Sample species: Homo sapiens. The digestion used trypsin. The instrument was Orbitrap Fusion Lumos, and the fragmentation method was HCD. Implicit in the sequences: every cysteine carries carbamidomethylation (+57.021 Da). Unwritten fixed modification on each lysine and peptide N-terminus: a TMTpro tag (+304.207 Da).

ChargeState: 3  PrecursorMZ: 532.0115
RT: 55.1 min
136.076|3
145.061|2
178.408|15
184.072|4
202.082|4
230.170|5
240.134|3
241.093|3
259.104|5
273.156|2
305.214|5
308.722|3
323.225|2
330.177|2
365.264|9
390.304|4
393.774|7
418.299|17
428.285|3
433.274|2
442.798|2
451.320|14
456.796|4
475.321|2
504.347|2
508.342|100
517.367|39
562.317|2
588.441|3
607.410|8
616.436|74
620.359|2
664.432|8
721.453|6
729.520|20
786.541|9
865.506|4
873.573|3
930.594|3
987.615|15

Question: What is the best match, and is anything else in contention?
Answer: LVVLGSGGVGK, 0.99

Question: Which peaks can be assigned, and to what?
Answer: int GS 145.061 | int GSG-H2O 184.072 | int GSG 202.082 | int GSGG 259.104 | tag ion 305.214 | a1+ 390.304 | b1+ 418.299 | y1+ 451.320 | y2+ 508.342 | b2+ 517.367 | a3+ 588.441 | y3+ 607.410 | b3+ 616.436 | y4+ 664.432 | y5+ 721.453 | b4+ 729.520 | b5+ 786.541 | y7+ 865.506 | b6+ 873.573 | b7+ 930.594 | b8+ 987.615

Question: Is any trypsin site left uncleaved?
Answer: Zero missed sites.

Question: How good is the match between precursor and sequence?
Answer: Computed m/z 532.0110, giving +1.0 ppm error.

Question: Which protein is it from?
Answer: Ras-related protein Rap-1A (RAP1A, P62834), residues 6 to 16 (other genes whose proteins hold it: 1).